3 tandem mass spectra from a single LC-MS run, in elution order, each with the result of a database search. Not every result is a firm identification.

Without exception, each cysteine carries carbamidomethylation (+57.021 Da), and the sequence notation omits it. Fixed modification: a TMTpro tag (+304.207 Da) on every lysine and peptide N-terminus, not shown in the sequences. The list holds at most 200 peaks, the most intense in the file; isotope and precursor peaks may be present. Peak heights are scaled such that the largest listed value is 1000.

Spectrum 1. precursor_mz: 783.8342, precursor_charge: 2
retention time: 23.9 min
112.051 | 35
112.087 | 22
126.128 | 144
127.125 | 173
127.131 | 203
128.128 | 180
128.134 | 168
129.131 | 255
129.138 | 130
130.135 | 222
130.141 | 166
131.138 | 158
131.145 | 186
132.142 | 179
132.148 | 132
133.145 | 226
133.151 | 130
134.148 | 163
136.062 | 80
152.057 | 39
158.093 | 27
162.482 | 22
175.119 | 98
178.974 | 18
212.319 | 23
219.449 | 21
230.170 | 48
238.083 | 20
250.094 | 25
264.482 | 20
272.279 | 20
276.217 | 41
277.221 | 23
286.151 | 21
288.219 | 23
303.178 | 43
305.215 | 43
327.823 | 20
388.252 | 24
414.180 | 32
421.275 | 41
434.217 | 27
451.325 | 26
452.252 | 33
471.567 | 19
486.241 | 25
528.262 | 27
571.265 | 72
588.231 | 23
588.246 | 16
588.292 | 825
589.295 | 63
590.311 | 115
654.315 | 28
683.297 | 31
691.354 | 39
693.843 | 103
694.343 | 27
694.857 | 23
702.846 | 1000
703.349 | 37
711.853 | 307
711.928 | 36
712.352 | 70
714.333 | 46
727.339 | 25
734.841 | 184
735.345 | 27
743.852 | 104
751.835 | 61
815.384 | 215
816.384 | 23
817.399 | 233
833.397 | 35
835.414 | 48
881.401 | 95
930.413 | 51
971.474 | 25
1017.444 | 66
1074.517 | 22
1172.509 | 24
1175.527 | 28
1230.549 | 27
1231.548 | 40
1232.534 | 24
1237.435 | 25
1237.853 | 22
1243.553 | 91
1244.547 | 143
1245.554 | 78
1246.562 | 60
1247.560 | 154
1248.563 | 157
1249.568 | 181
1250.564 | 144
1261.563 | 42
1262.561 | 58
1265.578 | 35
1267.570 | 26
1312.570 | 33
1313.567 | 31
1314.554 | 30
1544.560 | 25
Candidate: M(ox)SDTGS(ph)PGMQR - 98%
Calculated monoisotopic mass: 1565.6540 Da
Error: -0.1 ppm
Source protein: Kinesin-like protein KIF1B (KIF1B, O60333)
Location: 1449-1459
Peak assignments:
588.292,y5+
129.131,tag reporter
133.145,tag reporter
130.135,tag reporter
815.384,y8-H3PO4+
127.131,tag reporter
131.145,tag reporter
734.841,parent-H3PO4++
128.128,tag reporter
132.142,tag reporter
127.125,tag reporter
128.134,tag reporter
130.141,tag reporter
134.148,tag reporter
131.138,tag reporter
126.128,tag reporter
132.148,tag reporter
129.138,tag reporter
133.151,tag reporter
590.311,b3-CH4SO+
175.119,y1+
881.401,b6-H3PO4+
571.265,y5-NH3+
1017.444,y10-H3PO4+
589.295,y5+ isotope
751.835,parent-CH4SO++
930.413,y9-H3PO4+
714.333,y7-H3PO4+
303.178,y2+
305.215,tag ion
691.354,b4-CH4SO+
452.252,b1+
414.180,int(PGMQ)
654.315,b3+
434.217,y3+
735.345,parent-H3PO4++ isotope
158.093,y1-NH3+
816.384,y8-H3PO4+ isotope
112.087,immonium R-NH3
286.151,y2-NH3+

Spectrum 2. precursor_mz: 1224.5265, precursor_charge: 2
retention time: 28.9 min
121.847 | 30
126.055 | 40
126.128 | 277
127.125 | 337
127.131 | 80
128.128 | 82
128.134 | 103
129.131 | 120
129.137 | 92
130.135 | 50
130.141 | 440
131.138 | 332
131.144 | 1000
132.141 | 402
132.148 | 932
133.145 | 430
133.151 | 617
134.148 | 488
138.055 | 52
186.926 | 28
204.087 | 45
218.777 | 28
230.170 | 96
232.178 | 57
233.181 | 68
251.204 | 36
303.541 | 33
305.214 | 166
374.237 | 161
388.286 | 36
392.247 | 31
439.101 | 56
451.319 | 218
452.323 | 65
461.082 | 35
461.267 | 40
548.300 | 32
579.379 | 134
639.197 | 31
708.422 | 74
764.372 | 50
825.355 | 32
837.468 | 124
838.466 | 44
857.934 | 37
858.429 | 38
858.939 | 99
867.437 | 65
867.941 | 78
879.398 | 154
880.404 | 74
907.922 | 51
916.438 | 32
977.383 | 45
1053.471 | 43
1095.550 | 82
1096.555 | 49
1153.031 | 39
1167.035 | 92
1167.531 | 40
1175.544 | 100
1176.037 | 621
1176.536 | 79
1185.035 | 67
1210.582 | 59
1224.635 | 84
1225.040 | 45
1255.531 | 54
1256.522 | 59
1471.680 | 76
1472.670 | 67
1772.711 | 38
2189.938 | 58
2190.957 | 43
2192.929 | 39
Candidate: SS(ph)SSEDSSSDEEEEQK - 45% or SSS(ph)SEDSSSDEEEEQK - 30% or S(ph)SSSEDSSSDEEEEQK - 15% or SSSS(ph)EDSSSDEEEEQK - 10%
The site of the modification is ambiguous.
Source protein: Nucleolar and coiled-body phosphoprotein 1 (NOLC1, Q14978)
Location: 264-279
Peak assignments (top candidate):
131.144,tag reporter
132.148,tag reporter
133.151,tag reporter
134.148,tag reporter
130.141,tag reporter
133.145,tag reporter
132.141,tag reporter
127.125,tag reporter
131.138,tag reporter
126.128,tag reporter
451.319,y1+
305.214,tag ion
879.398,b6-H3PO4+
579.379,y2+
837.468,y4+
129.131,tag reporter
128.134,tag reporter
1175.544,parent-H3PO4++
129.137,tag reporter
128.128,tag reporter
1095.550,y6+
127.131,tag reporter
1471.680,y10+
880.404,b6-H3PO4+ isotope
708.422,y3+
452.323,y1+ isotope
1210.582,y7+
1255.531,b10-H3PO4+
130.135,tag reporter
764.372,b5-H3PO4+
1096.555,y6+ isotope
977.383,b6+
838.466,y4+ isotope
1053.471,b8-H3PO4+
461.267,b2-H3PO4+
548.300,b3-H3PO4+
392.247,b1+

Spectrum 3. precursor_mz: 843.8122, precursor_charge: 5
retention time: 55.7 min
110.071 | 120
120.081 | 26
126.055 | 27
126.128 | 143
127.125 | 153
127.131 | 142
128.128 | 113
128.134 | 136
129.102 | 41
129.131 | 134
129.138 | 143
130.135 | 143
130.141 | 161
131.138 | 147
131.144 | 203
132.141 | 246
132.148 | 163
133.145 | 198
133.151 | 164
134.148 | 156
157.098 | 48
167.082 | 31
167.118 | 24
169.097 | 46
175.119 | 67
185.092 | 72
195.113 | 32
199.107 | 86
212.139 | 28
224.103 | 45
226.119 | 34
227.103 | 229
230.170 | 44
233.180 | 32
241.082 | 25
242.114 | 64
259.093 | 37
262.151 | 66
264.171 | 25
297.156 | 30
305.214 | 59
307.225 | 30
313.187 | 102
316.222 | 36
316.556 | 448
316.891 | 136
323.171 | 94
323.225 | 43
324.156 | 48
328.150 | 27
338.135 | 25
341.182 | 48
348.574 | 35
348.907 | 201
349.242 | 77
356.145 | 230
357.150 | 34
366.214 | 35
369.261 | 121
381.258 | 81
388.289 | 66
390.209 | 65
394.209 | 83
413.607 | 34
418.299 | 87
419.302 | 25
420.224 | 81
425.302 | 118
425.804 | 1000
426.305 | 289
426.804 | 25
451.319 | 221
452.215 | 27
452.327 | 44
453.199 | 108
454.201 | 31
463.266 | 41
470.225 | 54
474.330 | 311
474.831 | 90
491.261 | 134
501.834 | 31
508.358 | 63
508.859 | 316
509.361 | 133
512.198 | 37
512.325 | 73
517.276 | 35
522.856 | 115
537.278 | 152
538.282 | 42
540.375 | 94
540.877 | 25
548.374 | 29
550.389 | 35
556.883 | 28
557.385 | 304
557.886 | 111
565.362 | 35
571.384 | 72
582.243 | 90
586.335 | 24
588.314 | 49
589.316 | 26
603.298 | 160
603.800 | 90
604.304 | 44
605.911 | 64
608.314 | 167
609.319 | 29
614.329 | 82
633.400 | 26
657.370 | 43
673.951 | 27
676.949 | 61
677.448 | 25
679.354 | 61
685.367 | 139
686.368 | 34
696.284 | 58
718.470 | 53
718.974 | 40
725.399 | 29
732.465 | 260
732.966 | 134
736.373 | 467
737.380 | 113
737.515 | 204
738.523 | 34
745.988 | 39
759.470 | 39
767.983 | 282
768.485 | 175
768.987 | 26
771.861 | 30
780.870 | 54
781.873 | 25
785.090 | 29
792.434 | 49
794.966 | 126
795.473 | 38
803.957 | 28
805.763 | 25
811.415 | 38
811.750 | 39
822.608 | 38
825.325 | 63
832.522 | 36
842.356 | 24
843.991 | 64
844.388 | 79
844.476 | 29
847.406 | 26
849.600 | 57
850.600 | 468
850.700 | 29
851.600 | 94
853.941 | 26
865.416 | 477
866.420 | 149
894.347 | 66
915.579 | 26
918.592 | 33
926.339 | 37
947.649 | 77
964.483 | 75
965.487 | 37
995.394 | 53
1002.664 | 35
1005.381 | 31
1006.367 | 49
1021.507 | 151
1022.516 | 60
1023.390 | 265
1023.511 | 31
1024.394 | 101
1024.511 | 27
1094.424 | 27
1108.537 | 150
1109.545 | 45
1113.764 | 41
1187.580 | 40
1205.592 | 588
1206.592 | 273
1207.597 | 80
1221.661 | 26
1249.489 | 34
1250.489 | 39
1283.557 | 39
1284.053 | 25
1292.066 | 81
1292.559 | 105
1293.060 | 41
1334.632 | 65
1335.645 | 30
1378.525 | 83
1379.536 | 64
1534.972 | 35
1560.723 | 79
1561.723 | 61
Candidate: KLPPPPPQAPPEEENES(ph)EPEEPSGVEGAAFQSR - 99%
Calculated monoisotopic mass: 4214.0342 Da
Error: -2.3 ppm
Source protein: Lysine-specific histone demethylase 1A (KDM1A, O60341)
Location: 150-182
Peak assignments:
425.804,b2++
1205.592,y12+
865.416,y8+
850.600,b2+
736.373,y7+
474.330,b3++
426.305,b2++ isotope
767.983,b9++
1206.592,y12+ isotope
732.465,b8++
132.141,tag reporter
356.145,int(PEE)
227.103,int(PE)
737.515,b1+
131.144,tag reporter
133.145,tag reporter
768.485,b9++ isotope
608.314,y5+
133.151,tag reporter
132.148,tag reporter
130.141,tag reporter
603.298,y12++
134.148,tag reporter
127.125,tag reporter
537.278,y4+
1021.507,y10+
1108.537,y11+
866.420,y8+ isotope
131.138,tag reporter
126.128,tag reporter
130.135,tag reporter
129.138,tag reporter
127.131,tag reporter
128.134,tag reporter
491.261,int(PPPQA)
129.131,tag reporter
732.966,b8++ isotope
369.261,b1++
522.856,b4++
128.128,tag reporter
737.380,y7+ isotope
453.199,int(PPEE)
1292.559,y24-H3PO4++ isotope
851.600,b2+ isotope
323.171,int(PPQ)
603.800,y12++ isotope
474.831,b3++ isotope
582.243,int(PPEEE)
199.107,int(PE-CO)
394.209,int(PPQA)
614.329,int(PPPPPQ)
420.224,int(PPPQ)
1292.066,y24-H3PO4++
1207.597,y12+ 2nd isotope
1560.723,y15+
947.649,b3+
964.483,y9+
185.092,int(PS)
571.384,b5++
175.119,y1+
262.151,y2+
1334.632,y13+
390.209,y3+
242.114,int(PSG)
679.354,y6+
1561.723,y15+ isotope
1022.516,y10+ isotope
305.214,tag ion
696.284,int(PPEEEN)
780.870,y15++
470.225,int(PSGVE)
588.314,int(PPPPQA)
157.098,int(GV)
324.156,int(PPE)
341.182,int(PSGV)
169.097,int(AP)
1109.545,y11+ isotope
224.103,int(PSG-H2O)
604.304,y12++ 2nd isotope
538.282,y4+ isotope
129.102,int(GV-CO)
1293.060,y24-H3PO4++ 2nd isotope
1187.580,y12-H2O+
759.470,b9-NH3++
822.608,a2+
965.487,y9+ isotope
259.093,int(EE)
1534.972,b9+
517.276,int(PPPPQ)
738.523,b1+ isotope
357.150,int(PEE) isotope
226.119,int(PQ)
195.113,int(PP)
1023.511,y10+ 2nd isotope
454.201,int(PPEE) isotope
167.082,int(PS-H2O)
771.861,y15-H2O++
297.156,int(PQA)
1335.645,y13+ isotope
609.319,y5+ isotope
1024.511,y10+ 3rd isotope
589.316,int(PPPPQA) isotope
120.081,immonium F
768.987,b9++ 2nd isotope
847.406,y8-H2O+
241.082,int(EE-H2O)
426.804,b2++ 2nd isotope
338.135,int(PEE-H2O)
167.118,int(PP-CO)

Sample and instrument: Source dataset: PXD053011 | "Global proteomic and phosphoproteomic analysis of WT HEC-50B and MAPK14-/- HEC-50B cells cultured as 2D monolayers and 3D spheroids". The sample analysed here came from Homo sapiens. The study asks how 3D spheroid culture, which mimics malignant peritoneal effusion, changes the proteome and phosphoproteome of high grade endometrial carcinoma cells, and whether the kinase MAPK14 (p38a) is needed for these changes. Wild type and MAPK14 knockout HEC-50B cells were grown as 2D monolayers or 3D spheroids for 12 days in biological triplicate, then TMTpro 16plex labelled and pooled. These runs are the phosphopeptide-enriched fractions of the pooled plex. The sample: strain: HEC-50B; material: cells; time: 12 days culture; extract: phosphopeptides (Fe-NTA enrichment); mixed conditions: wild type and MAPK14 knockout, 2D monolayer and 3D spheroid; fraction: 1. Digest: trypsin. Data were collected with HCD fragmentation on Orbitrap Exploris 480.